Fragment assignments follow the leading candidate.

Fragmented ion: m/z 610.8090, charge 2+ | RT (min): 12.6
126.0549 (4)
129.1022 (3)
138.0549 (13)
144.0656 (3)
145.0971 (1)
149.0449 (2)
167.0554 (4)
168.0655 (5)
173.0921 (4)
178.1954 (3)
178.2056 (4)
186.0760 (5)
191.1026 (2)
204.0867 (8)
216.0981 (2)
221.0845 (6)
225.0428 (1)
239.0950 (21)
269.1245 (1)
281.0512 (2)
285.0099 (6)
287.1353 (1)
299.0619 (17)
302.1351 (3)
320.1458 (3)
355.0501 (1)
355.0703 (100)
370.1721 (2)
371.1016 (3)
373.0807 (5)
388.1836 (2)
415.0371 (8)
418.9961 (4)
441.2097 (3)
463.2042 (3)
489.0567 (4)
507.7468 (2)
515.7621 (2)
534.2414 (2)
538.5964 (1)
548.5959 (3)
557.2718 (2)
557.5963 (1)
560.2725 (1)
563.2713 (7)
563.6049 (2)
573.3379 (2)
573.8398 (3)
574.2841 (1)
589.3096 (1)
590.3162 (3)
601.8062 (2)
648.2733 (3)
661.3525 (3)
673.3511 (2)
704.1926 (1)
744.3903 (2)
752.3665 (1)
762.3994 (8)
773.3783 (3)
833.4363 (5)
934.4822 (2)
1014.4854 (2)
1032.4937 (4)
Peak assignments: {"a2": 145.0971, "b2": 173.0921, "b3-H2O": 269.1245, "b3": 287.1353, "b4-H2O": 370.1721, "b4": 388.1836, "b5-H2O": 441.2097, "b11-H2O++": 507.7468, "y11-H2O++": 515.7621, "b6": 560.2725, "y6": 590.3162, "precursor-H2O++": 601.8062, "y7": 661.3525, "y8-H2O": 744.3903, "y8": 762.3994, "y9": 833.4363, "y10": 934.4822, "b11-H2O": 1014.4854, "b11": 1032.4937}
Call: ATNTATAAKDSVA - 99%
PTMs: none
Formula: C49H85N15O21
Calculated monoisotopic mass: 1219.6044 Da
Error: -0.8 ppm
Explained intensity: 15%
Bonds covered: 7 of 12
Protein's organism: Physcomitrium patens
Measured neutral mass: 1219.603 Da
Order not fixed by the main ion series: A1-T2, A8-S11, V12-A13

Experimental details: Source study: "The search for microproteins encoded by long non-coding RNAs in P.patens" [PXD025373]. The sample comes from Physcomitrium patens. Sample details: material: gametophore; extract: endogenous peptides. Digestion enzyme: none used. Instrument used: Q Exactive HF. Fragmentation used: HCD.